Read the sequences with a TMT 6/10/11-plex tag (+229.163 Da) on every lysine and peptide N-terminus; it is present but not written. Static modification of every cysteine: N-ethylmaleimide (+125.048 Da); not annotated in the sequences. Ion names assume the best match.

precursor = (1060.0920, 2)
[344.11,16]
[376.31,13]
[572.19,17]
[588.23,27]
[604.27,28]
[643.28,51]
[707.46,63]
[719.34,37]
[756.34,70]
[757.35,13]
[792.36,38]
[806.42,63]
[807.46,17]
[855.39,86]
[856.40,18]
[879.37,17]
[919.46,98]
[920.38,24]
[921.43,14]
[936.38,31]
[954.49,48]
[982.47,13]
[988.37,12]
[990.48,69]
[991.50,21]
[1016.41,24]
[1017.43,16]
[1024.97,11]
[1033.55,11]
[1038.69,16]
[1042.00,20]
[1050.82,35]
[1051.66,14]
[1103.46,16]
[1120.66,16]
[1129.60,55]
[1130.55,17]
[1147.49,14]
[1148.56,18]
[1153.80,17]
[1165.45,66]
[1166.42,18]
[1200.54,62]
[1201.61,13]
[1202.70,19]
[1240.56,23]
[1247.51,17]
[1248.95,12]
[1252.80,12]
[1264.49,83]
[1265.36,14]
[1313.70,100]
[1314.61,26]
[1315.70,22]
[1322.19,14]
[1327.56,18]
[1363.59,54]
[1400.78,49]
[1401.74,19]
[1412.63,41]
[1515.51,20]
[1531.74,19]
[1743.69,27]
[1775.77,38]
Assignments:
376.31	y1 +K
707.46	y4 +SML
919.46	y6 +PD
990.48	y7 +A
1103.46	y8 +L
1313.70	y10 +PL
1400.78	y11 +S
1531.74	y12 +M
1775.77	y14 +PF
344.11	b1 +N
588.23	b3 +PF
719.34	b4 +M
806.42	b5 +S
1016.41	b7 +PL
1129.60	b8 +L
1200.54	b9 +A
1412.63	b11 +PD
879.37	y14-H2O++
1050.82	precursor-H2O++
807.46	b5 isotope
920.38	y6 isotope
991.50	y7 isotope
1017.43	b7 isotope
1130.55	b8 isotope
1201.61	b9 isotope
1314.61	y10 isotope
1401.74	y11 isotope
Best match: NPFMSPLLAPDSMLK
Posterior probability: 99%
Chemical formula: C91[13C]8H161N19[15N]2O25S2
Precursor error: +3.4 ppm
Explained intensity: 50%
Bond coverage: 9 of 14
Protein match: Hormone-sensitive lipase (Lipe, P54310)
Order taken from the database: P2-F3, P6-L7, P10-D11, S12-L14

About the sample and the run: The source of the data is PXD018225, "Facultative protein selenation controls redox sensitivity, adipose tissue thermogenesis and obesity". The sample analysed here came from Mus musculus. Digestion protease: trypsin. Mass spectrometer LTQ Orbitrap Velos, fragmentation CID. MS2 resolution: low (0.5 m/z tolerance).